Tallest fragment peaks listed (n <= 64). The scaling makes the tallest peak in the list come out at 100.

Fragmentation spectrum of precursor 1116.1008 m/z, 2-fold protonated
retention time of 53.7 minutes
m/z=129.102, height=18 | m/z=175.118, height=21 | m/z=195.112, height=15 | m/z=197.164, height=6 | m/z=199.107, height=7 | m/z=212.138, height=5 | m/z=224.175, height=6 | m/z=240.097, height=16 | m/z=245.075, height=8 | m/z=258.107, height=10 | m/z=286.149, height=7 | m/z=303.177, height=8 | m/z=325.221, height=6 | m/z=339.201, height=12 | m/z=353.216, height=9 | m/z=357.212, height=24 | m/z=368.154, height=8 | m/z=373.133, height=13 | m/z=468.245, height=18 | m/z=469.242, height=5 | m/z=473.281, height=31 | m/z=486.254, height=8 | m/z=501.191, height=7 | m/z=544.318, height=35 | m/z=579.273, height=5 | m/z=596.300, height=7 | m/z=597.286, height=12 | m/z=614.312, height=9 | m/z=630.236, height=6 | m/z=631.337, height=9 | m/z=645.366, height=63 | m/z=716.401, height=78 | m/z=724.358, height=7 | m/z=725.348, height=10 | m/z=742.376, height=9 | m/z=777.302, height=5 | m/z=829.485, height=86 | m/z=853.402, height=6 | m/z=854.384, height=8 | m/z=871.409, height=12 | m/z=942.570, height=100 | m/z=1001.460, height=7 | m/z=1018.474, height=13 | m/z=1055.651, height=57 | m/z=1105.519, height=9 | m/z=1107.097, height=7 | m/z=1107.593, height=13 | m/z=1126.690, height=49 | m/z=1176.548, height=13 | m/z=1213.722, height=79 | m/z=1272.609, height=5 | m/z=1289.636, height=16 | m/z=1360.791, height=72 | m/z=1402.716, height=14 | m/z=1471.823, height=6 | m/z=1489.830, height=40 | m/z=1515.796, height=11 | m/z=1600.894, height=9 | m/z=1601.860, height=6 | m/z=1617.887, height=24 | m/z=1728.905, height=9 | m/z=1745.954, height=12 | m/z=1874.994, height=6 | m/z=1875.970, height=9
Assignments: 175.118 y1 +R, 303.177 y2 +Q, 473.281 y4 +GL, 544.318 y5 +A, 645.366 y6 +T, 716.401 y7 +A, 829.485 y8 +L, 942.570 y9 +I, 1055.651 y10 +I, 1126.690 y11 +A, 1213.722 y12 +S, 1360.791 y13 +F, 1489.830 y14 +E, 1617.887 y15 +Q, 1745.954 y16 +Q, 1874.994 y17 +E, 357.212 b3 +KLD, 486.254 b4 +E, 614.312 b5 +Q, 742.376 b6 +Q, 871.409 b7 +E, 1018.474 b8 +F, 1105.519 b9 +S, 1176.548 b10 +A, 1289.636 b11 +I, 1402.716 b12 +I, 1515.796 b13 +L, 286.149 y2-NH3, 1471.823 y14-H2O, 224.175 b2-H2O, 339.201 b3-H2O, 468.245 b4-H2O, 596.300 b5-H2O, 597.286 b5-NH3, 724.358 b6-H2O, 725.348 b6-NH3, 853.402 b7-H2O, 854.384 b7-NH3, 1001.460 b8-NH3, 1272.609 b11-NH3, 1107.097 precursor-H2O++, 1107.593 precursor-NH3++, 240.097 internal-EQ-H2O, 245.075 internal-DE, 258.107 internal-EQ, 373.133 internal-DEQ, 501.191 internal-DEQQ
Hits:
  KLDEQQEFSAIILATAGLQR, 99%
Precursor error: -3.9 ppm
Protein: Porphobilinogen deaminase (HMBS, P08397)
Location: 176-195
Neutral mass: 2230.187 Da
Order not fixed by the main ion series: K1-D3, G17-L18

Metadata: organism=Homo sapiens. Digested with trypsin. Fragmentation mode: HCD.